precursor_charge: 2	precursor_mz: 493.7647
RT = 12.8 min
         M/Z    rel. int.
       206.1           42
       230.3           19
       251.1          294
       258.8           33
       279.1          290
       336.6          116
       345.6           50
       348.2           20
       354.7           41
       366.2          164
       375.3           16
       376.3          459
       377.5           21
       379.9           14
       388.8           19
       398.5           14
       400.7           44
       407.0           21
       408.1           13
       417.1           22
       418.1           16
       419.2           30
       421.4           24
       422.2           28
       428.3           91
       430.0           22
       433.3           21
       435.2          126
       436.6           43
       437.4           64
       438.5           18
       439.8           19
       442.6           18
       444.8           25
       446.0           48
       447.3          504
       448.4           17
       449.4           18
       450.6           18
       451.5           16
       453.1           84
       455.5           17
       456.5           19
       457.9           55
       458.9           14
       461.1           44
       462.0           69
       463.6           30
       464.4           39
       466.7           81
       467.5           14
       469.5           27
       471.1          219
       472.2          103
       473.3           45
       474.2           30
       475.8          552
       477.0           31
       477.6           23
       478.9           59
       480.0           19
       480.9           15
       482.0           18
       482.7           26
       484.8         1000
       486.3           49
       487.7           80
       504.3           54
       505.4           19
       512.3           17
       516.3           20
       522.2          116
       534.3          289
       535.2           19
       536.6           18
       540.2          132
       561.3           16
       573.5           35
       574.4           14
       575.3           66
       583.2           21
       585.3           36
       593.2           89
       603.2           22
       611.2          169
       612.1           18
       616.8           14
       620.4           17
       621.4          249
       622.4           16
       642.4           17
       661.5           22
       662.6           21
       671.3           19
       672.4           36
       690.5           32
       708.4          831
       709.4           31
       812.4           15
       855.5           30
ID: MFSSSAK[+229.1629] - 99%
Mods: a TMT 6/10/11-plex tag on K7
Monoisotopic mass: 985.5106 Da
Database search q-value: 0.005
Protein match: Small ribosomal subunit protein eS7 (Rps7, P62082)
Protein positions: 1-7
Protein's organism: Mus musculus
Measured neutral mass: 985.515 Da
Order not fixed by the main ion series: none
Peaks accounted for:
a2 251.1
b2 279.1
b3-H2O 348.2
b3 366.2
y1 376.3
y1+i 377.5
y6²⁺ 428.3
b4-H2O 435.2
y2 447.3
y2+i 448.4
b4 453.1
precursor-H2O²⁺ 484.8
b5-H2O 522.2
y3 534.3
y3+i 535.2
b5 540.2
b6-H2O 593.2
b6 611.2
b6+i 612.1
y4 621.4
y4+i 622.4
y5 708.4
y5+i 709.4
y6 855.5

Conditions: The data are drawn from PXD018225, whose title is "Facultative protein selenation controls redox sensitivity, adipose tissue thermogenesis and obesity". This sample is of Mus musculus origin. Protein digestion was performed with trypsin. Which instrument and fragmentation? LTQ Orbitrap Velos and CID. Fragments were measured at unit resolution, so match them within 0.5 m/z.